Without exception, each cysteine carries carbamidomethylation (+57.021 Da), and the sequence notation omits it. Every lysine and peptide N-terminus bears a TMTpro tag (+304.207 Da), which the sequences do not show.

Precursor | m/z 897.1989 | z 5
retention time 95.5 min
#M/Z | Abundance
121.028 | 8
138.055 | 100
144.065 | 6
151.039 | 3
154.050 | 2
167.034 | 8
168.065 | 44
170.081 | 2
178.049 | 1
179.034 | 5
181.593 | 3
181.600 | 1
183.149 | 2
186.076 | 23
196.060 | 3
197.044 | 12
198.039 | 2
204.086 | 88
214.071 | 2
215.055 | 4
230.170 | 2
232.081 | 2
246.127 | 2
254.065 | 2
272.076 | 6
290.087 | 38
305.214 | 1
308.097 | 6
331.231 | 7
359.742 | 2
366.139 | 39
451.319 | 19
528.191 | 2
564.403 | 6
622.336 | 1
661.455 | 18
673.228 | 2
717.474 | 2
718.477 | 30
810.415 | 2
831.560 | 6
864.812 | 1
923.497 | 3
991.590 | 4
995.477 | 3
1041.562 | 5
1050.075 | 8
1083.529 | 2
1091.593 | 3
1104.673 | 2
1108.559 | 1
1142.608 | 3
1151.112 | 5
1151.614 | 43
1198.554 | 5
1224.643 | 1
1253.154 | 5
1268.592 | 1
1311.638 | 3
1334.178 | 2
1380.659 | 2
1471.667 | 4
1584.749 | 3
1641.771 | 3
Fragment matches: 451.319 y1+ +K; 564.403 y2+ +L; 661.455 y3+ +P; 331.231 y3++; 718.477 y4+ +G; 359.742 y4++; 831.560 y5+ +I; 991.590 y6+ +C; 1104.673 y7+ +L; 995.477 b6+; 1108.559 b7+ +L; 1268.592 b8+ +C; 138.055 HexNAc fragment; 144.065 HexNAc fragment; 168.065 HexNAc-2H2O; 186.076 HexNAc-H2O; 204.086 HexNAc; 290.087 NeuGc-H2O; 308.097 NeuGc; 366.139 HexHexNAc; 528.191 Hex2HexNAc; 1050.075 Y0++; 1151.614 Y1++; 1224.643 Y1+Fuc++; 1253.154 Y2++; 1334.178 Y3++; 305.214 cleaved tag
Putative peptide: N[Glycan:HexNAc4Hex5Fuc1NeuGc2]STLCDLCIGPLK, probability 90%
Molecular formula: C168[13C]14H303N25[15N]4O94S2; Precursor error: -0.7 ppm; Explained intensity: 81%; Observed mass: 4480.958 Da

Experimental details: Taxonomy: Mus musculus. Urea lysis, reduction/alkylation, Lys-C/trypsin digestion, TMT16plex (heart, kidney) or TMT11plex (liver) labelling with pooled reference channel, Fe-NTA phosphopeptide enrichment; nanoLC on Orbitrap Eclipse/Lumos, SPS-MS3, FAIMS. Enzyme: trypsin. The method of fragmentation was HCD.